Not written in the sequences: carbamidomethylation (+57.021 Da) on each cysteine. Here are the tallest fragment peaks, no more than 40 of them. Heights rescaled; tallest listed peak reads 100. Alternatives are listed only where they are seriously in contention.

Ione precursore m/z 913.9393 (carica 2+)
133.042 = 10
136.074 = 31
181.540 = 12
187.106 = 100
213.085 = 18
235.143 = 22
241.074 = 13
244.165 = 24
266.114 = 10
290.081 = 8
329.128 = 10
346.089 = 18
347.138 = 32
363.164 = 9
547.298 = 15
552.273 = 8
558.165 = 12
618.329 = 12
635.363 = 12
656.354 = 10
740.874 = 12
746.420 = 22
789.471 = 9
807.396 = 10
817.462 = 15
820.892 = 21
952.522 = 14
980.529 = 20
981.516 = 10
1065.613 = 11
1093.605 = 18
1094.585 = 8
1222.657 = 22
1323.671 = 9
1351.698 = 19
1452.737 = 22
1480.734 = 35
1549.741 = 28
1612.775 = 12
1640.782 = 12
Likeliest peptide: YVQRAKAYLEEECPA
Confidence in the match: firm
Modifications: only the fixed ones
Molecular formula: C80H123N21O26S
Monoisotopic mass: 1825.8669 Da
Matched intensity: 69%
From protein: Zinc-alpha-2-glycoprotein (AZGP1, P25311)
Location: 174-188
Organism: Homo sapiens
Stretches of unproven order: Y1-R4, P14-A15
Fragment matches: 133.042 = immonium C(cam), 136.074 = immonium Y, 187.106 = y(2), 235.143 = a(2), 290.081 = int(EC), 329.128 = y(3)-18, 347.138 = y(3), 547.298 = b(4), 618.329 = b(5), 740.874 = b(12)^2+, 746.420 = b(6), 789.471 = a(7), 817.462 = b(7), 820.892 = b(13)^2+, 980.529 = b(8), 1065.613 = a(9), 1093.605 = b(9), 1222.657 = b(10), 1351.698 = b(11), 1452.737 = a(12), 1480.734 = b(12), 1612.775 = a(13), 1640.782 = b(13)

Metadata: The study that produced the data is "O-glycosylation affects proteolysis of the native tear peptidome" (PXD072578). organism=Homo sapiens. Endogenous (native) tear fluid peptides were profiled to characterise circulating O-glycopeptides and how O-glycan proximity affects proteolytic cleavage. Tear fluid from two individual donors and one pooled sample was analysed label-free without enzymatic digestion. Experimental condition: material: tear fluid; extract: endogenous peptides (10 kDa filtrate). Keep in mind that nobody digested this sample with a protease before measuring it. The fragmentation method was HCD, and the measurements were made on Orbitrap Eclipse.